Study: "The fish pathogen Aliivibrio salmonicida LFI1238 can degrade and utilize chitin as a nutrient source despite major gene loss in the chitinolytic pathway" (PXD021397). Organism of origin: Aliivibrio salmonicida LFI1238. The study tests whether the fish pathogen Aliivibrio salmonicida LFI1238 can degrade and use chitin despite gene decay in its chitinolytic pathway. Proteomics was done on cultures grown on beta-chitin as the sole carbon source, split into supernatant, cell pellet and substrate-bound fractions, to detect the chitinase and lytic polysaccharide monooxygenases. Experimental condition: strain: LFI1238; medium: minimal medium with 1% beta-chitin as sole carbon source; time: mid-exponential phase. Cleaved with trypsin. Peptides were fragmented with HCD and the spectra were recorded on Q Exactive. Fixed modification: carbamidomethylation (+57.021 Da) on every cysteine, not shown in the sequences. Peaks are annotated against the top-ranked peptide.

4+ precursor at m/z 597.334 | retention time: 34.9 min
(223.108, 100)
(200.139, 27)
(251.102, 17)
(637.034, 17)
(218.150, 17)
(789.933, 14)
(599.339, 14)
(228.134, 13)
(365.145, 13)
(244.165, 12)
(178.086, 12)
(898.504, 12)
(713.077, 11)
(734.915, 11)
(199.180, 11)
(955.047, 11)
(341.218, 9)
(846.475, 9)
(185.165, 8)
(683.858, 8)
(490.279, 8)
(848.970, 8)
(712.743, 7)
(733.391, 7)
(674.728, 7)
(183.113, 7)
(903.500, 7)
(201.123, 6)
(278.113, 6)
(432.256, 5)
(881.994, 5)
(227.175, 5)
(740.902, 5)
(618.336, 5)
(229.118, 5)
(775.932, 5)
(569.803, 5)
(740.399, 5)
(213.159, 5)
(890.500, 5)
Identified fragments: 218.150 is y2 +AK, 734.915 is y14 2+, 490.279 is y14 3+, 848.970 is y16 2+ +ID, 898.504 is y17 2+ +V, 599.339 is y17 3+, 955.047 is y18 2+ +L, 637.034 is y18 3+, 674.728 is y19 3+ +L, 712.743 is y20 3+ +N, 251.102 is b2 +SY, 365.145 is b3 +N, 200.139 is y2-H2O, 201.123 is y2-NH3, 223.108 is a2, 185.165 is int LV-CO, 199.180 is int LL-CO, 213.159 is int LV, 227.175 is int LL, 228.134 is int NL, 229.118 is int ID, 278.113 is int YN, 341.218 is int NLL, 713.077 is y20 3+ isotope
Putative peptide: SYNLLVIDGRPAADRDSIVIAK
Match confidence: fairly high
Modified residues: none | Theoretical neutral mass: 2385.3016 Da | Share of listed intensity explained: 75% | Bond coverage: 7 of 21 | Observed mass: 2385.307 Da